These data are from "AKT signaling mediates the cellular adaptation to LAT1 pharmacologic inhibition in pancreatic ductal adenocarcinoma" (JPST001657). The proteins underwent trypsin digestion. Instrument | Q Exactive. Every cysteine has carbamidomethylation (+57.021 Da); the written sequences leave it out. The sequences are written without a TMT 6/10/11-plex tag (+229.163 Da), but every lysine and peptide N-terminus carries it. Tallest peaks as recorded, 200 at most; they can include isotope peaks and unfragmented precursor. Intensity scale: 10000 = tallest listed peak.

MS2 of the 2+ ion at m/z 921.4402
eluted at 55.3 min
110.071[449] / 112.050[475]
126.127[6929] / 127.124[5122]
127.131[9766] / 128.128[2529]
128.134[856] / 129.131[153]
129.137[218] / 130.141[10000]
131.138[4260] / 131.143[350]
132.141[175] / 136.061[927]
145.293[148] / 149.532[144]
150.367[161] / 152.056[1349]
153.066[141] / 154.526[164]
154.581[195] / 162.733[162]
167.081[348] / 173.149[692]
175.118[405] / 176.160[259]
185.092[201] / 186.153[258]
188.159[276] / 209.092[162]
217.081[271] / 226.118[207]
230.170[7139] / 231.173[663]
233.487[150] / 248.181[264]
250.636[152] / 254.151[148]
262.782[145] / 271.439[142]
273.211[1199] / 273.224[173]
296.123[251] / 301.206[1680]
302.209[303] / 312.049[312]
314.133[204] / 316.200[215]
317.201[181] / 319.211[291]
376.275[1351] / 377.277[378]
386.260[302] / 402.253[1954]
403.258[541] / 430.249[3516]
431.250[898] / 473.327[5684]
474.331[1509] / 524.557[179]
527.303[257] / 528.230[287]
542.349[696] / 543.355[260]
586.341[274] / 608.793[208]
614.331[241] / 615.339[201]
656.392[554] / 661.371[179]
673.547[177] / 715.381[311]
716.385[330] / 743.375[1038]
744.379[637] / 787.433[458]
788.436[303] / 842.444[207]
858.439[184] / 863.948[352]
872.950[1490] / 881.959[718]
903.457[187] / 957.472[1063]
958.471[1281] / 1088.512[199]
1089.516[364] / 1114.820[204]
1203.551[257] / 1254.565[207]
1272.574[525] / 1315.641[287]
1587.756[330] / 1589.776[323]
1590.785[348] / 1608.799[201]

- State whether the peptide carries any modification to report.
  Yes, namely phosphorylation on S10.

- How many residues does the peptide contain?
  12 amino acid residues.

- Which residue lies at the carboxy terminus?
  Lysine, K.

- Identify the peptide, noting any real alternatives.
  1. AEPSEVDMNS(ph)PK, confident, 99%

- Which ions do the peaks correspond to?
  y1+: 376.275
y2+: 473.327
b1+: 301.206
b2+: 430.249
b3+: 527.303
b4+: 614.331
b5+: 743.375
b6+: 842.444
b7+: 957.472
b8+: 1088.512
y3-H3PO4+: 542.349
y4-H3PO4+: 656.392
y5-H3PO4+: 787.433
a1+: 273.211
a2+: 402.253
a4+: 586.341
a5+: 715.381
internal PS-H2O: 167.081
internal PS: 185.092
internal SE: 217.081
internal EPS-H2O: 296.123
internal EPS: 314.133
internal PSEVD: 528.230
cleaved tag: 230.170
tag reporter: 126.127
tag reporter: 127.124
tag reporter: 127.131
tag reporter: 128.128
tag reporter: 128.134
tag reporter: 129.131
tag reporter: 129.137
tag reporter: 130.141
tag reporter: 131.138
tag reporter: 131.143
tag reporter isotope: 132.141
cleaved tag isotope: 231.173
b1+ isotope: 302.209
y1+ isotope: 377.277
a2+ isotope: 403.258
b2+ isotope: 431.250
y2+ isotope: 474.331
y3-H3PO4+ isotope: 543.355
b5+ isotope: 744.379
y5-H3PO4+ isotope: 788.436
b7+ isotope: 958.471

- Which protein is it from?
  Nucleolar RNA helicase 2 (DDX21, Q9NR30), residues 62 to 73.